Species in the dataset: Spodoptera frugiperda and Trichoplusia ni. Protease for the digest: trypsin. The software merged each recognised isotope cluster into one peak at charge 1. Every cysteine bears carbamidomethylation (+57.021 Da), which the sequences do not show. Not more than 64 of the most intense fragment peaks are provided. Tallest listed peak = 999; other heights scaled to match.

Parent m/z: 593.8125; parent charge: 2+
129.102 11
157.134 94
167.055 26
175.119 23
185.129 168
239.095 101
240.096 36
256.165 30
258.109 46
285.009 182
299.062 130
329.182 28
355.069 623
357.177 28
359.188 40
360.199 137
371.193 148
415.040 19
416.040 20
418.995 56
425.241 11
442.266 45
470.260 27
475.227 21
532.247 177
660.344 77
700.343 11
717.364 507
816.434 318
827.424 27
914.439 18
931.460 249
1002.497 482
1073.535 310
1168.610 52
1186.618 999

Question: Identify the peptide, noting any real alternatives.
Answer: LAADVGKGDGQR, 99%

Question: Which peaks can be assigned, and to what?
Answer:
* 1186.62 = parent
* 717.36 = y7
* 1002.50 = y10
* 816.43 = y8
* 1073.54 = y11
* 931.46 = y9
* 532.25 = y5
* 185.13 = b2
* 371.19 = b4
* 360.20 = y3
* 157.13 = a2
* 660.34 = y6
* 258.11 = internal AAD
* 442.27 = a5
* 359.19 = y7++
* 256.17 = b3
* 357.18 = internal AADV
* 470.26 = b5
* 827.42 = b9
* 175.12 = y1
* 475.23 = y4
* 914.44 = y9-NH3
* 700.34 = y7-NH3

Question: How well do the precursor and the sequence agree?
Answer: The expected m/z is 593.8124, making the error +0.2 ppm.

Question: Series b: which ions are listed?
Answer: b2, b3, b4, b5 and b9.

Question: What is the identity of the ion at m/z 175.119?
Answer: Ion y1 is the peak at m/z 175.119: the last residue (R), charge 1+.

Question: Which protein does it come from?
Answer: ADP/ATP translocase (LOC118279039, A0A2H1WC32, Spodoptera frugiperda), residues 143 to 154 (shared; other genes: 1).